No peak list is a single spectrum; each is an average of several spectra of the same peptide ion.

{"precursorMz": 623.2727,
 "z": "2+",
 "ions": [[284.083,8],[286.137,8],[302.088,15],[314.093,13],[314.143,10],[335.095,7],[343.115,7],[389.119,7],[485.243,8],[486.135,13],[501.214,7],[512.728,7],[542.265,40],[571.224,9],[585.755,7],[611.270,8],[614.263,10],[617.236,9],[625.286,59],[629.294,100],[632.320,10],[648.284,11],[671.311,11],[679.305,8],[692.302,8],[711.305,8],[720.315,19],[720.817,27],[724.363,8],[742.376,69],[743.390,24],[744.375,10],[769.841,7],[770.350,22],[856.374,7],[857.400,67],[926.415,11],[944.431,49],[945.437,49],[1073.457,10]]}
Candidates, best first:
- GDESDLSGYFR: confident, 99%
Explained intensity: 64%
What each peak is: 284.083 = b3-H2O | 302.088 = b3 | 389.119 = b4 | 485.243 = y3 | 486.135 = b5-H2O | 542.265 = y4 | 585.755 = y10-H2O++ | 614.263 = prec-H2O++ | 617.236 = b6 | 629.294 = y5 | 724.363 = y6-H2O | 742.376 = y6 | 743.390 = y6 13C | 857.400 = y7 | 926.415 = y8-H2O | 944.431 = y8 | 945.437 = y8 13C | 1073.457 = y9

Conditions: The sample is from Zea mays. These are CID spectra.